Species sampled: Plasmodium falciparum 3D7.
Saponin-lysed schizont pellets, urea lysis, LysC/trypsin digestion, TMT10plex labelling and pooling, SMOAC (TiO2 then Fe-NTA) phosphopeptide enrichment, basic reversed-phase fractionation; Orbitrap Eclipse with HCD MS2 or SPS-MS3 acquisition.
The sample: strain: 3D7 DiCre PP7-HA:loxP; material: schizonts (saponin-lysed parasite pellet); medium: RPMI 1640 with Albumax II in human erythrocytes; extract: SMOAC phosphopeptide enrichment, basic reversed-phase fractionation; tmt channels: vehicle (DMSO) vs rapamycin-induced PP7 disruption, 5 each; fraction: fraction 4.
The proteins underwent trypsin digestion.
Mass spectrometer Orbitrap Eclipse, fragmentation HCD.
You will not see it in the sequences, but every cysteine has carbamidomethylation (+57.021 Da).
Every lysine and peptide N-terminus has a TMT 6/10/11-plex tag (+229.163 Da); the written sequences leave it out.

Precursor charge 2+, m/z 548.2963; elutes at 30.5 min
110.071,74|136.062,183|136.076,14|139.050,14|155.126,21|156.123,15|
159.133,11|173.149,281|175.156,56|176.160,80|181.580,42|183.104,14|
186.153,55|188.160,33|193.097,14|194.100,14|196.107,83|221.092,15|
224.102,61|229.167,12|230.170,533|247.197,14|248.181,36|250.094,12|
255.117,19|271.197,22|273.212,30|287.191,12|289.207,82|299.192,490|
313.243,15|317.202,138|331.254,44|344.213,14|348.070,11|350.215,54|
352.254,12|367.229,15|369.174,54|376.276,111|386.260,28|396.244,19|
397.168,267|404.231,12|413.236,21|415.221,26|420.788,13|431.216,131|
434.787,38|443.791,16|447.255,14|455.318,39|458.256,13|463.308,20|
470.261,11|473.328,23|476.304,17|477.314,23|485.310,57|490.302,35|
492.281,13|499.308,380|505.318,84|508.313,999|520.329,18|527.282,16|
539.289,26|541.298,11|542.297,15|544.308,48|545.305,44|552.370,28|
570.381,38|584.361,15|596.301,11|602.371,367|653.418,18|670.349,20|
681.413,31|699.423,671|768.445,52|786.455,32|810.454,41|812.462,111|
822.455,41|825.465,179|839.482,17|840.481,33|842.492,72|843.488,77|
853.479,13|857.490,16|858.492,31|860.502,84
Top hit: S[Phospho]SLAPRR
ID confidence: 50%
Identified fragments:
- 230.17: whole tag
- 350.22: y6^2
- 369.17: a1
- 397.17: b1
- 499.31: y4
- 539.29: precursor-H2O^2
- 681.41: y6-H2O
- 699.42: y6